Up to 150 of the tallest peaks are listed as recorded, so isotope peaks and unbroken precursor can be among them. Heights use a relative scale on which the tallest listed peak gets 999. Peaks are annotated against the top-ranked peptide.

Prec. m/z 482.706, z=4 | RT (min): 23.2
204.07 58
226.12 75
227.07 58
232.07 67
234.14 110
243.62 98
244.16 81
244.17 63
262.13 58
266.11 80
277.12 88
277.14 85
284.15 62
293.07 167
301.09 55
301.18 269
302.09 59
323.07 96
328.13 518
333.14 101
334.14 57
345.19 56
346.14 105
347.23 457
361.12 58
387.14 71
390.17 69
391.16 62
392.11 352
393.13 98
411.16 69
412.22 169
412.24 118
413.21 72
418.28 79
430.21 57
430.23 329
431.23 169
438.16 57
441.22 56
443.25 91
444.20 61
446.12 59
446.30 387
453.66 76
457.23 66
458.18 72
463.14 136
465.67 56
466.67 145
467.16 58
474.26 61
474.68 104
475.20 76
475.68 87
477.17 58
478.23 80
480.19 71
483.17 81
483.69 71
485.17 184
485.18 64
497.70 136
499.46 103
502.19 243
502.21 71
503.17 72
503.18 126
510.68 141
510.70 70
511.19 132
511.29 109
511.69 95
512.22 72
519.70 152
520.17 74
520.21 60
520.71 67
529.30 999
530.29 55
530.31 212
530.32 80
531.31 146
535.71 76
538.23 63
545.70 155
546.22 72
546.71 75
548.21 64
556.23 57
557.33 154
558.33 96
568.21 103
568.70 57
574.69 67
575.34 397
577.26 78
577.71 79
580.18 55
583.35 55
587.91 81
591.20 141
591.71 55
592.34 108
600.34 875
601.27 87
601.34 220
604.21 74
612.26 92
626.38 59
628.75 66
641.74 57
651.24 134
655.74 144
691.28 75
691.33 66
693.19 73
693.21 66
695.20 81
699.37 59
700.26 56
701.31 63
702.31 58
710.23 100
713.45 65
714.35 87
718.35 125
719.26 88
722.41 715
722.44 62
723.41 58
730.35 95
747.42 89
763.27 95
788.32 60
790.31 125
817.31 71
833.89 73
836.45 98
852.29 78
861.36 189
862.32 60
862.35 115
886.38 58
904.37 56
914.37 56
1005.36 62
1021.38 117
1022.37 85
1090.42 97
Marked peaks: 244.17 [y2]; 301.18 [y3]; 430.23 [y4]; 529.30 [y5]; 600.34 [y6]; 747.42 [y7]; 392.11 [b3]; 463.14 [b4]; 693.19 [b6]; 475.68 [b8^2+]; 1021.38 [b9]; 591.20 [b10^2+]; 700.26 [b12^2+]; 412.22 [y4-H2O]; 413.21 [y4-NH3]; 511.29 [y5-H2O]; 466.67 [b8-H2O^2+]; 467.16 [b8-NH3^2+]; 502.19 [b9-H2O^2+]; 655.74 [b11-H2O^2+]; 293.07 [a2]; 361.12 [EAC(cam) internal]; 431.23 [y4 iso1]; 530.31 [y5 iso1]; 531.31 [y5 iso2]; 591.71 [b10^2+ iso1]; 601.34 [y6 iso1]
Suggested sequence: C(cam)C(cam)AADDKEAC(cam)FAVEGPK
Confidence in the match: high, 99%
Mods: carbamidomethylation on C1, carbamidomethylation on C2 and carbamidomethylation on C10
Molecular formula: C78H122N22O29S3
From protein: Albumin (ALB, P02769)
Residues: 581-597

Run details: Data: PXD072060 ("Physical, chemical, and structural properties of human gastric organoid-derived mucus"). Species in the dataset: Homo sapiens and Sus scrofa domesticus. Conditions of this sample: material: bioengineered gastric mucus (organoid air-liquid interface monolayer); strain: gastric organoid. Protease for the digest: trypsin. The spectra were recorded on Bruker Daltonics timsTOF series.